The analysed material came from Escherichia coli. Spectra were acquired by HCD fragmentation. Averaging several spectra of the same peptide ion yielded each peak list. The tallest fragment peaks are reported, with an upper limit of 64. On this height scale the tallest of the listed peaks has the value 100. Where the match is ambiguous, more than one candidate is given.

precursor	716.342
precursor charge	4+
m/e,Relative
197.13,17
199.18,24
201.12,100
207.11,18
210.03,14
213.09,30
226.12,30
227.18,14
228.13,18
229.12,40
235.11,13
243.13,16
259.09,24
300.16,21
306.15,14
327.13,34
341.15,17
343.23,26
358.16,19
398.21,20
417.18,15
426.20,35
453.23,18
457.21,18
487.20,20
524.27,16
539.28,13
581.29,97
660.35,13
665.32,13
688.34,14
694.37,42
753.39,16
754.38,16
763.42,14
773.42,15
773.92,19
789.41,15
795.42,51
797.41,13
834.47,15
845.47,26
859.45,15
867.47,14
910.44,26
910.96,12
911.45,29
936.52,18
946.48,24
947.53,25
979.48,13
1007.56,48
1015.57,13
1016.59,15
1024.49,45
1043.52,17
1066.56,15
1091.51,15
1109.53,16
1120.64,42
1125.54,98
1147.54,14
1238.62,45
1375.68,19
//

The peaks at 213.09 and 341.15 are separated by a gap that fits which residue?
The gap comes to 128.06. The residue that fits is glutamine (Q), residue mass 128.06.

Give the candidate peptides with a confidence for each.
#1 DPQSFAMGHAVQAFHLTNDTLGAFMR (confidence 99%)

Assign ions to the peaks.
{"207.11": "internal SF-CO", "213.09": "b(2)", "226.12": "internal PQ", "228.13": "internal VQ", "235.11": "internal SF", "306.15": "internal SFA", "341.15": "b(3)", "453.23": "y(3)", "524.27": "y(4)", "581.29": "y(5)", "688.34": "y(12)^2", "694.37": "y(6)", "795.42": "y(7)", "910.44": "y(8)", "910.96": "y(16)^2", "911.45": "y(8) M+1", "946.48": "y(17)^2", "1024.49": "y(9)", "1043.52": "y(19)^2", "1125.54": "y(10)", "1238.62": "y(11)", "1375.68": "y(12)"}

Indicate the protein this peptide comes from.
Thiosulfate sulfurtransferase GlpE (glpE, P0A6V5), residues 28 to 53.

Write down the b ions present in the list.
b2 and b3.